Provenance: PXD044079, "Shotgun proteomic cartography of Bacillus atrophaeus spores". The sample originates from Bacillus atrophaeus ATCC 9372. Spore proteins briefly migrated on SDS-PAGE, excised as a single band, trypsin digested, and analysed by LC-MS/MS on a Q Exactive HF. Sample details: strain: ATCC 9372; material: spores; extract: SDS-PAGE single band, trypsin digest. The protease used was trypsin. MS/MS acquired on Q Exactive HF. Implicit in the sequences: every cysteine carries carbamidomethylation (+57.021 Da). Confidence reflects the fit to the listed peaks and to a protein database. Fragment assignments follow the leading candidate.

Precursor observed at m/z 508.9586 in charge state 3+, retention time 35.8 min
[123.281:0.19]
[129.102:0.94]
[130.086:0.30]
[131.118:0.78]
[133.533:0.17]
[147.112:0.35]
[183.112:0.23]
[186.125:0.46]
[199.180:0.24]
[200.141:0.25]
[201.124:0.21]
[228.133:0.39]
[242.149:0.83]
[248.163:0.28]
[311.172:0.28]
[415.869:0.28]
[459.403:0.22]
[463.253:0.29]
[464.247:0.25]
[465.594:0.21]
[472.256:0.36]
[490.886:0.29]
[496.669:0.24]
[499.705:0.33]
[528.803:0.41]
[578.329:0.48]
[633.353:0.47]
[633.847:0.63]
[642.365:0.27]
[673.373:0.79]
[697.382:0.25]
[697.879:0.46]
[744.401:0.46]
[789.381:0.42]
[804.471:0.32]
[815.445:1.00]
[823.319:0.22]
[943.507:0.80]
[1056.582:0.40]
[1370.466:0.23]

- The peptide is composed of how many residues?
  The peptide is 14 residues long.

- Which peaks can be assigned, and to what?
  147.112	y1
673.373	y6
744.401	y7
815.445	y8
943.507	y9
472.256	y9 2+
1056.582	y10
528.803	y10 2+
578.329	y11 2+
642.365	y12 2+
242.149	b2
129.102	y1-H2O
130.086	y1-NH3
633.847	y12-NH3 2+
697.879	y13-NH3 2+
200.141	int(QV-CO)
228.133	int(QV)

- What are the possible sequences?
  IQQVIQAAAQNGRK (0.99)

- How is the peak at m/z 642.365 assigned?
  m/z 642.365: y12 2+, the last 12 residues (QVIQAAAQNGRK), charge 2+.

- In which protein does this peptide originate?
  Ribonuclease J (rnj, A0ABN3ZBL5), residues 239 to 252.